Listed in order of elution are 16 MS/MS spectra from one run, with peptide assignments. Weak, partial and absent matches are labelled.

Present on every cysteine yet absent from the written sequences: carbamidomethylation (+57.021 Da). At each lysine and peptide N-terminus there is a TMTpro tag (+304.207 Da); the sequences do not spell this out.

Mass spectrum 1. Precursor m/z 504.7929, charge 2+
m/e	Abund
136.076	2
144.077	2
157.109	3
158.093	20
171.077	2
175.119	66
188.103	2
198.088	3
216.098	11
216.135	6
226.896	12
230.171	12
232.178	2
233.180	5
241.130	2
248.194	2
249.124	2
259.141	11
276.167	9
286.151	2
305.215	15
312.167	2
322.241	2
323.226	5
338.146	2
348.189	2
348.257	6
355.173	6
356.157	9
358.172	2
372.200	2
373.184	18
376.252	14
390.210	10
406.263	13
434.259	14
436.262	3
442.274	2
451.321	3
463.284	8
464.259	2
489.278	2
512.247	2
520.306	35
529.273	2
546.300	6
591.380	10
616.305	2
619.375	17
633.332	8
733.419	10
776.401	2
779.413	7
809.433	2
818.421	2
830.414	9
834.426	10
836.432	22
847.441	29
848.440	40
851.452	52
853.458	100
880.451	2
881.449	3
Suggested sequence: ASGVNTR
Confidence in the match: 0.90
Other candidates: none close
Modified residues: only the fixed ones; Elemental formula: C35[13C]7H74N12[15N]2O14; Monoisotopic mass: 1007.5684 Da; Matched intensity: 40%; Taxon: Rattus norvegicus; Observed mass: 1007.571 Da
Fragment annotation:
y1-H2O+ 157.109
y1-NH3+ 158.093
y1+ 175.119
y2-NH3+ 259.141
y2+ 276.167
cleaved tag 305.215
a1+ 348.257
SGVN internal 358.172
y3-H2O+ 372.200
y3-NH3+ 373.184
b1+ 376.252
y3+ 390.210
b2+ 463.284
y4+ 489.278
b3+ 520.306
y5-NH3+ 529.273
y5+ 546.300
a4+ 591.380
y6-NH3+ 616.305
b4+ 619.375
y6+ 633.332
b5+ 733.419

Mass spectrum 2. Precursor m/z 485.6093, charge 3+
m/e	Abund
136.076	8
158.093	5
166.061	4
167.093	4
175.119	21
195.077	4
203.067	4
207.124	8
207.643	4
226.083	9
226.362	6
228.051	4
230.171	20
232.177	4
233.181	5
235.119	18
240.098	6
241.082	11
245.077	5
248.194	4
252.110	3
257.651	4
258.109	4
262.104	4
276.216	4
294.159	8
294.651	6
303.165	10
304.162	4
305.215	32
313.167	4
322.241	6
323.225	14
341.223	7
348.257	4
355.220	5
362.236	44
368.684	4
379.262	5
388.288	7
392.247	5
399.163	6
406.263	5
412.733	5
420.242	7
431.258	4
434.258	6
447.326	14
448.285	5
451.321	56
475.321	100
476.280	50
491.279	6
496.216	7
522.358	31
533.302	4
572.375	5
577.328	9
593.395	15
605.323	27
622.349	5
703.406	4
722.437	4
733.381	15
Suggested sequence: GNEQEAAK
Confidence in the match: 0.95
Other candidates: none close
Modified residues: only the fixed ones; Elemental formula: C49[13C]14H105N13[15N]4O21; Monoisotopic mass: 1453.8022 Da; Matched intensity: 40%; Observed mass: 1453.806 Da
Fragment annotation:
cleaved tag 305.215
b1+ 362.236
a2+ 448.285
y1+ 451.321
b2+ 476.280
y2+ 522.358
a3+ 577.328
y3+ 593.395
b3+ 605.323
y4+ 722.437
b4+ 733.381

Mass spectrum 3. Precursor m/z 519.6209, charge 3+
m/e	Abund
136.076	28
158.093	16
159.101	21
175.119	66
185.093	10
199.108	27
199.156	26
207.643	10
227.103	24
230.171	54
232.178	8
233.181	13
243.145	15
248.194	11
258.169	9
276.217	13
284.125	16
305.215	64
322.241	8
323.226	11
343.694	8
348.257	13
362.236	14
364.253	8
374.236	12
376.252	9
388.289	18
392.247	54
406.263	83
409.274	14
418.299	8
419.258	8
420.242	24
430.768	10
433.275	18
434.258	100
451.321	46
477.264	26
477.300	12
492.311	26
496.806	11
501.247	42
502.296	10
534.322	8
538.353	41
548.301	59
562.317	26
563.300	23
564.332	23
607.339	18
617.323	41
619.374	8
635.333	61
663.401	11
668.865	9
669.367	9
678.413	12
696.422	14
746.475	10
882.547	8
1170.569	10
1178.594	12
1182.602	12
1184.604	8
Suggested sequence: DGASPEGTSK
Confidence in the match: 0.95
Other candidates: none close
Modified residues: only the fixed ones; Elemental formula: C53[13C]14H111N13[15N]4O24; Monoisotopic mass: 1555.8339 Da; Matched intensity: 33%; Observed mass: 1555.841 Da
Fragment annotation:
PEG internal 284.125
cleaved tag 305.215
a1+ 392.247
b1+ 420.242
y1+ 451.321
b2+ 477.264
y2+ 538.353
b3+ 548.301
a4+ 607.339
b4-H2O+ 617.323
b4+ 635.333
y4-H2O+ 678.413
y4+ 696.422

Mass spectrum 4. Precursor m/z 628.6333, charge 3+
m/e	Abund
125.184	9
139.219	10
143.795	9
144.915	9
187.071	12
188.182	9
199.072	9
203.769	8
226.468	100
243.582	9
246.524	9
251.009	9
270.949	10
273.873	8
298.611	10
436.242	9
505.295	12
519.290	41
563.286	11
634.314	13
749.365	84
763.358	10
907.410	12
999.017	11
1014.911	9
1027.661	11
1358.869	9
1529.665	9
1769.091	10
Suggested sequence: AEEDVESGEDTGVSR
Confidence in the match: 0.90
Other candidates: none close
Modified residues: only the fixed ones; Elemental formula: C69[13C]7H123N19[15N]2O34; Monoisotopic mass: 1882.8717 Da; Matched intensity: 36%; Taxon: Rattus norvegicus; Observed mass: 1882.878 Da
Fragment annotation:
b2+ 505.295
y5+ 519.290
y6+ 634.314
b4+ 749.365
y7+ 763.358
y9+ 907.410

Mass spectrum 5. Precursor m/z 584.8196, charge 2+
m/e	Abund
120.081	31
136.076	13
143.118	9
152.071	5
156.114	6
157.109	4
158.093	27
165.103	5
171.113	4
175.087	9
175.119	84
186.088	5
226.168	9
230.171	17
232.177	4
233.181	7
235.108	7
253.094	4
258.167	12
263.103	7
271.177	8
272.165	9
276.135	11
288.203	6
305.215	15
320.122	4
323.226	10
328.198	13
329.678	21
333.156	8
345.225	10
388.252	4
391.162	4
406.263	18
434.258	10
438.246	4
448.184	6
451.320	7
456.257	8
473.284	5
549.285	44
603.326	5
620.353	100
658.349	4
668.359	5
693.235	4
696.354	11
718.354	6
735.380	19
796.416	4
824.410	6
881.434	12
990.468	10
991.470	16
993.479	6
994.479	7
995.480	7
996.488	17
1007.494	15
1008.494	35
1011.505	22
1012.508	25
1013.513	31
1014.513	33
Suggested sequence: EDFQGLR
Confidence in the match: 0.90
Other candidates: none close
Modified residues: only the fixed ones; Elemental formula: C45[13C]7H82N12[15N]2O16; Monoisotopic mass: 1167.6209 Da; Matched intensity: 57%; Taxon: Rattus norvegicus; Observed mass: 1167.625 Da
Fragment annotation:
F immonium 120.081
GL-CO internal 143.118
y1-H2O+ 157.109
y1-NH3+ 158.093
GL internal 171.113
y1+ 175.119
QG internal 186.088
DF-CO internal 235.108
DF internal 263.103
y2-NH3+ 271.177
FQ internal 276.135
y2+ 288.203
cleaved tag 305.215
y3-NH3+ 328.198
FQG internal 333.156
y3+ 345.225
DFQ internal 391.162
a1+ 406.263
b1+ 434.258
DFQG internal 448.184
y4-NH3+ 456.257
y4+ 473.284
b2+ 549.285
y5-NH3+ 603.326
y5+ 620.353
a3+ 668.359
b3+ 696.354
y6-NH3+ 718.354
y6+ 735.380
a4+ 796.416
b4+ 824.410
b5+ 881.434

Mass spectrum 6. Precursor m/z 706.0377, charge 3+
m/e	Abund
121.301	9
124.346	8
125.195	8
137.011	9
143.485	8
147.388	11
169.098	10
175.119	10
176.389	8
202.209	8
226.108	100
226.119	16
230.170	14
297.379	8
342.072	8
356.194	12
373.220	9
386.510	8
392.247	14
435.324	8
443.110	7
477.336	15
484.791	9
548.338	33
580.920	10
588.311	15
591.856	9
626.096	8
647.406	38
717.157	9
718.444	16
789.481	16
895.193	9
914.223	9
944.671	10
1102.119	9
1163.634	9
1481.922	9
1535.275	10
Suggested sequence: SVGVAAPAGGQEAEGSAPTR
Confidence in the match: 0.90
Other candidates: none close
Modified residues: only the fixed ones; Elemental formula: C82[13C]7H147N25[15N]2O32; Monoisotopic mass: 2115.0881 Da; Matched intensity: 33%; Taxon: Rattus norvegicus; Observed mass: 2115.091 Da
Fragment annotation:
y1+ 175.119
PAG internal 226.119
y3-NH3+ 356.194
y3+ 373.220
b1+ 392.247
b3+ 548.338
y6+ 588.311
b4+ 647.406
b5+ 718.444
b6+ 789.481

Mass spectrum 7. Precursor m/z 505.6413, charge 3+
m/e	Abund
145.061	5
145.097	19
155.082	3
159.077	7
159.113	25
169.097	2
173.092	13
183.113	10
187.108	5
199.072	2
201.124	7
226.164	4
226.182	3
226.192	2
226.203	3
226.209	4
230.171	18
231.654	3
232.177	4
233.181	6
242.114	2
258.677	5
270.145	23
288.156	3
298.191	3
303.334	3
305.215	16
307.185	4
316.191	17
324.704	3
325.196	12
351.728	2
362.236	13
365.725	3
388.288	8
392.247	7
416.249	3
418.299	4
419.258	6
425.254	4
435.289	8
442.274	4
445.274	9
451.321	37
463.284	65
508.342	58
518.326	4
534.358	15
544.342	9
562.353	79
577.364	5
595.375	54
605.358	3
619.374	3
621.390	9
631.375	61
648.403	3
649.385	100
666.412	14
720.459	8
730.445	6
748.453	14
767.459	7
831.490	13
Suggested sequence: GTVSVTASGK
Confidence in the match: 0.99
Other candidates: none close
Modified residues: only the fixed ones; Elemental formula: C53[13C]14H117N13[15N]4O21; Monoisotopic mass: 1513.8961 Da; Matched intensity: 86%; Taxon: Rattus norvegicus; Observed mass: 1513.902 Da
Fragment annotation:
SG internal 145.061
TA-CO internal 145.097
TA-H2O internal 155.082
AS internal 159.077
VS-CO internal 159.113
VS-H2O internal 169.097
TA internal 173.092
TV-H2O internal 183.113
VS internal 187.108
TV internal 201.124
y1++ 226.164
TVS-H2O internal 270.145
TVS internal 288.156
y3++ 298.191
cleaved tag 305.215
y4-H2O++ 324.704
y4-NH3++ 325.196
b1+ 362.236
y6-NH3++ 425.254
a2+ 435.289
b2-H2O+ 445.274
y1+ 451.321
b2+ 463.284
y2+ 508.342
a3+ 534.358
b3-H2O+ 544.342
b3+ 562.353
y3-H2O+ 577.364
y3+ 595.375
a4+ 621.390
b4-H2O+ 631.375
y4-H2O+ 648.403
b4+ 649.385
y4+ 666.412
a5+ 720.459
b5-H2O+ 730.445
b5+ 748.453
y5+ 767.459
b6-H2O+ 831.490

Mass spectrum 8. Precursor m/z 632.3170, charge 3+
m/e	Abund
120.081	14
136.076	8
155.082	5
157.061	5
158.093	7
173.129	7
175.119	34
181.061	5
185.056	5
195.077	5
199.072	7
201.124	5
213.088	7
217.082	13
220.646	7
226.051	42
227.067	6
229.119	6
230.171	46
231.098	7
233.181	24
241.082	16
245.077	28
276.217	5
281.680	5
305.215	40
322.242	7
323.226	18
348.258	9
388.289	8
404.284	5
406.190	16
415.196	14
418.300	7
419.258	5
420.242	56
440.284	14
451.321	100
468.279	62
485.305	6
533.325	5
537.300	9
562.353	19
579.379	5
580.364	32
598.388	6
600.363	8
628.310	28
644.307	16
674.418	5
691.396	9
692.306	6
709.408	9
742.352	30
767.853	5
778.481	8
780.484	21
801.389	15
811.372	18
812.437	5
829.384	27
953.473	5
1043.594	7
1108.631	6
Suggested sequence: YCNSLDEEEK
Confidence in the match: 0.99
Other candidates: none close
Modified residues: only the fixed ones; Elemental formula: C68[13C]14H129N15[15N]4O29S; Monoisotopic mass: 1893.9275 Da; Matched intensity: 42%; Taxon: Rattus norvegicus; Observed mass: 1893.929 Da
Fragment annotation:
Y immonium 136.076
y2-H2O++ 281.680
cleaved tag 305.215
a1+ 440.284
y1+ 451.321
b1+ 468.279
y2-H2O+ 562.353
y2+ 580.364
b2+ 628.310
y3-H2O+ 691.396
y3+ 709.408
b3+ 742.352
a4+ 801.389
b4-H2O+ 811.372
b4+ 829.384
y5+ 953.473

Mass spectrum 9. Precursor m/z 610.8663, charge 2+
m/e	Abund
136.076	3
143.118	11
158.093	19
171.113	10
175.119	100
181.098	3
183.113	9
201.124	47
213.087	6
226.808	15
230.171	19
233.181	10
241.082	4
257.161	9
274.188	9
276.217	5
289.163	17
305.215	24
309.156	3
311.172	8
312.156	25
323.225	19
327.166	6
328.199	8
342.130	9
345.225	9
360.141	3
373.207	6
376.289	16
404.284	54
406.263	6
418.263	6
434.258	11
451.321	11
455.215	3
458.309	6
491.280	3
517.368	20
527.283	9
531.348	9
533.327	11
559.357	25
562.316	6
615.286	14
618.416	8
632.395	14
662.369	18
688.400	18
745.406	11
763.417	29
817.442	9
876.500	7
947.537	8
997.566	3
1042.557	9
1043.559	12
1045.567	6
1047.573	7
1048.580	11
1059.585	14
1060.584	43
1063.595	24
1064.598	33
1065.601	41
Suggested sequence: VEETIAVR
Confidence in the match: 0.99
Other candidates: none close
Modified residues: only the fixed ones; Elemental formula: C47[13C]7H94N12[15N]2O17; Monoisotopic mass: 1219.7097 Da; Matched intensity: 42%; Taxon: Rattus norvegicus; Observed mass: 1219.718 Da
Fragment annotation:
y1-NH3+ 158.093
y1+ 175.119
y2-NH3+ 257.161
y2+ 274.188
cleaved tag 305.215
y3-NH3+ 328.199
EET-H2O internal 342.130
y3+ 345.225
EET internal 360.141
a1+ 376.289
b1+ 404.284
y4+ 458.309
b2+ 533.327
y5+ 559.357
b3+ 662.369
y6+ 688.400
b4-H2O+ 745.406
b4+ 763.417
y7+ 817.442
b5+ 876.500
b6+ 947.537

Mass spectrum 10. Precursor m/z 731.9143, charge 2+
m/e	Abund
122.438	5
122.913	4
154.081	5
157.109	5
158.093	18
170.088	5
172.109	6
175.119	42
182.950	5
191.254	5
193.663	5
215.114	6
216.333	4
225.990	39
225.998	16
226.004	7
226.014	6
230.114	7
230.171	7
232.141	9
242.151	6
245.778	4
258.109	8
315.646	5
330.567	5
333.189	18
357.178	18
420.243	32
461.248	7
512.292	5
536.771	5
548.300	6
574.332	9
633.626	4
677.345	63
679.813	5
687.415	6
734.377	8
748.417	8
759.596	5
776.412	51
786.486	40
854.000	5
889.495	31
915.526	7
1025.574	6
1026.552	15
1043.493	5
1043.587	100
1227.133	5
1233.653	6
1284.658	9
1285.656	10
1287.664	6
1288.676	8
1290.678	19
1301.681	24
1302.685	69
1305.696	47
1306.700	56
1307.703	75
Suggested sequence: DQEVLLQTGR
Confidence in the match: 0.99
Other candidates: none close
Modified residues: only the fixed ones; Elemental formula: C56[13C]7H108N16[15N]2O21; Monoisotopic mass: 1461.8112 Da; Matched intensity: 50%; Taxon: Rattus norvegicus; Observed mass: 1461.814 Da
Fragment annotation:
y1-H2O+ 157.109
y1-NH3+ 158.093
y1+ 175.119
y2-NH3+ 215.114
QT internal 230.114
y2+ 232.141
LQ internal 242.151
QE internal 258.109
y3+ 333.189
QEV internal 357.178
b1+ 420.243
y4+ 461.248
b2+ 548.300
y5+ 574.332
b3+ 677.345
y6+ 687.415
a4+ 748.417
b4+ 776.412
y7+ 786.486
b5+ 889.495
y8+ 915.526
y9-H2O+ 1025.574
y9-NH3+ 1026.552
y9+ 1043.587

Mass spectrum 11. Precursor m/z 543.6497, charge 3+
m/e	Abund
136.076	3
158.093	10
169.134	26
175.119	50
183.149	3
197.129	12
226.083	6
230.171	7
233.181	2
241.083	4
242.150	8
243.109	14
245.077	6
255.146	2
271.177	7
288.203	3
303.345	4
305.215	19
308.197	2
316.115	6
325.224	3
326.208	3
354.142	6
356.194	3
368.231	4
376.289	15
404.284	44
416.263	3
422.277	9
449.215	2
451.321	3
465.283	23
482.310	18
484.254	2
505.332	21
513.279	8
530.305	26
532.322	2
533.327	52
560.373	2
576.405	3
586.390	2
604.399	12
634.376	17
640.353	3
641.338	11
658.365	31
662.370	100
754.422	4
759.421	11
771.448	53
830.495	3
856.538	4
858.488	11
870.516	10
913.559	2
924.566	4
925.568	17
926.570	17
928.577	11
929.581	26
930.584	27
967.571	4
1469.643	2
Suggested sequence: VEEPVLQNQIR
Confidence in the match: 0.99
Other candidates: none close
Modified residues: only the fixed ones; Elemental formula: C65[13C]7H122N18[15N]2O22; Monoisotopic mass: 1627.9218 Da; Matched intensity: 70%; Taxon: Rattus norvegicus; Observed mass: 1627.927 Da
Fragment annotation:
y1-NH3+ 158.093
PV-CO internal 169.134
y1+ 175.119
PV internal 197.129
LQ internal 242.150
QN internal 243.109
y2-NH3+ 271.177
y2+ 288.203
cleaved tag 305.215
LQN internal 356.194
a1+ 376.289
b1+ 404.284
y3+ 416.263
LQNQ internal 484.254
a2+ 505.332
y4-NH3+ 513.279
y4+ 530.305
b2+ 533.327
a3+ 634.376
y5-NH3+ 641.338
y5+ 658.365
b3+ 662.370
y6-NH3+ 754.422
b4+ 759.421
y6+ 771.448
a5+ 830.495
b5+ 858.488
y7+ 870.516
y8+ 967.571

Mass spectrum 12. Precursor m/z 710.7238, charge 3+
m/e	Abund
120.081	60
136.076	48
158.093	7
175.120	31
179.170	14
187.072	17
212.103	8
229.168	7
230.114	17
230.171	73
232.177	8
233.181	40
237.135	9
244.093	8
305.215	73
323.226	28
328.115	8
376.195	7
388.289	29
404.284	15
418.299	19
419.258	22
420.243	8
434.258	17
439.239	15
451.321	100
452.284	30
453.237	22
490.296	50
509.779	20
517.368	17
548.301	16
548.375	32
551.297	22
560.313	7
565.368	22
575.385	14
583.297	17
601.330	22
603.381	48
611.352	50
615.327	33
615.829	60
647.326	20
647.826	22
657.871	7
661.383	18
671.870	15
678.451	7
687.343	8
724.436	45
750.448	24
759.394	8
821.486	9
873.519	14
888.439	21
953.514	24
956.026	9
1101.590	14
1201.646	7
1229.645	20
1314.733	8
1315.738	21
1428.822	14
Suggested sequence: ERGEELM(ox)QILCK
Confidence in the match: 0.99
Other candidates: none close
Modified residues: oxidation on M7; Elemental formula: C78[13C]14H158N20[15N]4O28S2; Monoisotopic mass: 2129.1470 Da; Matched intensity: 31%; Taxon: Rattus norvegicus; Observed mass: 2129.150 Da
Fragment annotation:
cleaved tag 305.215
b1+ 434.258
y1+ 451.321
b5++ 453.237
b6++ 509.779
y6-NH3++ 548.301
b7++ 583.297
y2+ 611.352
b8++ 647.326
b8++ 13C 647.826
y3+ 724.436
b4-NH3+ 759.394
b5-NH3+ 888.439
b7-CH4SO+ 1101.590
b8-CH4SO+ 1229.645

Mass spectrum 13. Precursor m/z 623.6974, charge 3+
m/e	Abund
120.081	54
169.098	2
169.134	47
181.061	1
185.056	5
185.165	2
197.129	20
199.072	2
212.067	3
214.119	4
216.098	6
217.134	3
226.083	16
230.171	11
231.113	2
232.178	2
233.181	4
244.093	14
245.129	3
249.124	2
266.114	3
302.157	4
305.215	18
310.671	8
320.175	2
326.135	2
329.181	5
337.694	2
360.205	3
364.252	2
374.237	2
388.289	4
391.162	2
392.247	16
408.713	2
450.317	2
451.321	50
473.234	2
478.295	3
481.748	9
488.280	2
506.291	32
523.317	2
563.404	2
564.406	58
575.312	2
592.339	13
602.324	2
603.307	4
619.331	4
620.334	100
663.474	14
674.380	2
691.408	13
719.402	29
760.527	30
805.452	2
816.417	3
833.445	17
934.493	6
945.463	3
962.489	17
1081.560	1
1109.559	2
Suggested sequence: SNNVNEFPVLK
Confidence in the match: 0.99
Other candidates: none close
Modified residues: only the fixed ones; Elemental formula: C72[13C]14H139N17[15N]4O24; Monoisotopic mass: 1868.0653 Da; Matched intensity: 86%; Taxon: Rattus norvegicus; Observed mass: 1868.070 Da
Fragment annotation:
F immonium 120.081
PV-CO internal 169.134
PV internal 197.129
NV internal 214.119
NE-CO internal 216.098
FP-CO internal 217.134
NE-H2O internal 226.083
NE internal 244.093
FP internal 245.129
cleaved tag 305.215
a1+ 364.252
NEF internal 391.162
b1+ 392.247
y1+ 451.321
a2+ 478.295
b2-H2O+ 488.280
b2+ 506.291
y2+ 564.406
a3+ 592.339
b3-H2O+ 602.324
b3-NH3+ 603.307
b3+ 620.334
y3+ 663.474
a4+ 691.408
b4+ 719.402
y4+ 760.527
a5+ 805.452
b5-NH3+ 816.417
b5+ 833.445
a6+ 934.493
b6-NH3+ 945.463
b6+ 962.489
a7+ 1081.560
b7+ 1109.559

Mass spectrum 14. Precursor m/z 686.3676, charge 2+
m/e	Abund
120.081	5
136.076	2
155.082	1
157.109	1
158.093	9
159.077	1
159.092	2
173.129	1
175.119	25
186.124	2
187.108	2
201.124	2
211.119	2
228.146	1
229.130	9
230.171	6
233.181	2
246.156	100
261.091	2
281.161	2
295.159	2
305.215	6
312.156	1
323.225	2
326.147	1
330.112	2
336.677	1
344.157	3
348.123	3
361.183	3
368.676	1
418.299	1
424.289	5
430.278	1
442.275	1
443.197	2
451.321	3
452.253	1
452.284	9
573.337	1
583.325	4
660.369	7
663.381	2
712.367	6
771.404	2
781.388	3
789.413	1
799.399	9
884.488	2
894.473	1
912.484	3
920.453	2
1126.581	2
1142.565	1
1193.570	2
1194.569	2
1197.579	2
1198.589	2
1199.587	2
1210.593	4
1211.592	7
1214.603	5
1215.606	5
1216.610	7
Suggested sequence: ATNAYSVDAR
Confidence in the match: 0.60
Other candidates: none close
Observed mass: 1370.721 Da
Fragment annotation:
Y immonium 136.076
y1-H2O+ 157.109
y1-NH3+ 158.093
y1+ 175.119
SV internal 187.108
y2-H2O+ 228.146
y2-NH3+ 229.130
y2+ 246.156
cleaved tag 305.215
y3-NH3+ 344.157
y3+ 361.183
b3-H2O+ 573.337
y7+ 781.388
a6+ 884.488
b6-H2O+ 894.473
b6+ 912.484
b8+ 1126.581

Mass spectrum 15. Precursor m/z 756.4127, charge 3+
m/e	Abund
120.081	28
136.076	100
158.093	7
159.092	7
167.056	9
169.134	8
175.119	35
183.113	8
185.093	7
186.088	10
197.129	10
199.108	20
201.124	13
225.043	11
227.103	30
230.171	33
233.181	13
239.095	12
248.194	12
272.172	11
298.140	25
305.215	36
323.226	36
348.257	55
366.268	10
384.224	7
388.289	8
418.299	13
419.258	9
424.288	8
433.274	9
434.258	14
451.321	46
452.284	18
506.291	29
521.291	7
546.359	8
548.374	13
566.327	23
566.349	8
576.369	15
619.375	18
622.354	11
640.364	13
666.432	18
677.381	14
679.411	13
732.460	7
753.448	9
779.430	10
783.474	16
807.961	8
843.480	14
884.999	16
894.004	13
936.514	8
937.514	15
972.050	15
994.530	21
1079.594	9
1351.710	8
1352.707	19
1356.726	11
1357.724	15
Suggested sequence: FTSLSTDASTNTAPVVVPR
Confidence in the match: 0.80
Other candidates: none close
Observed mass: 2266.216 Da
Fragment annotation:
F immonium 120.081
y1-NH3+ 158.093
y1+ 175.119
y2+ 272.172
cleaved tag 305.215
a1+ 424.288
b1+ 452.284
b3-H2O+ 622.354
b3+ 640.364
y6+ 666.432
b4+ 753.448

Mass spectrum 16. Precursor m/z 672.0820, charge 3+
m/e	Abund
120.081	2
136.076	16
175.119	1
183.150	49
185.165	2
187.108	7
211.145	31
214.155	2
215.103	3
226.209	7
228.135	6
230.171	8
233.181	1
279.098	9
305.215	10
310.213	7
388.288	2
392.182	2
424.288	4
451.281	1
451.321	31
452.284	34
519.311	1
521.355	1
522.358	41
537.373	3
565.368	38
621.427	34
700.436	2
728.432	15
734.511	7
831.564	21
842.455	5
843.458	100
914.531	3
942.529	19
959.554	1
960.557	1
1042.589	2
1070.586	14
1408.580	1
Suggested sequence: FLYDVQLPIVAK
Confidence in the match: 0.99
Other candidates: none close
Modified residues: only the fixed ones; Elemental formula: C85[13C]14H158N16[15N]4O23; Monoisotopic mass: 2013.2160 Da; Matched intensity: 94%; Taxon: Rattus norvegicus; Observed mass: 2013.224 Da
Fragment annotation:
F immonium 120.081
Y immonium 136.076
LP-CO internal 183.150
DV-CO internal 187.108
LP internal 211.145
DV internal 215.103
VQ internal 228.135
YD internal 279.098
cleaved tag 305.215
PIV internal 310.213
LYD internal 392.182
a1+ 424.288
y1+ 451.321
b1+ 452.284
y2+ 522.358
a2+ 537.373
b2+ 565.368
y3+ 621.427
a3+ 700.436
b3+ 728.432
y4+ 734.511
y5+ 831.564
b4+ 843.458
a5+ 914.531
b5+ 942.529
a6+ 1042.589
b6+ 1070.586

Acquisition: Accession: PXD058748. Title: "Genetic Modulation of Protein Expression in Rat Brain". Derived from Rattus norvegicus. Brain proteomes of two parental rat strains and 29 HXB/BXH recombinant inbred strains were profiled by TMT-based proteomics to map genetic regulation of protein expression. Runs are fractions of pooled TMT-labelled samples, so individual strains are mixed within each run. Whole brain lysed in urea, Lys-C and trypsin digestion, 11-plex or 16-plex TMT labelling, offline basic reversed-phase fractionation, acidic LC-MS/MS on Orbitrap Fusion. The sample: material: whole brain. The protease here was trypsin. Mass spectrometer Orbitrap Fusion, fragmentation HCD.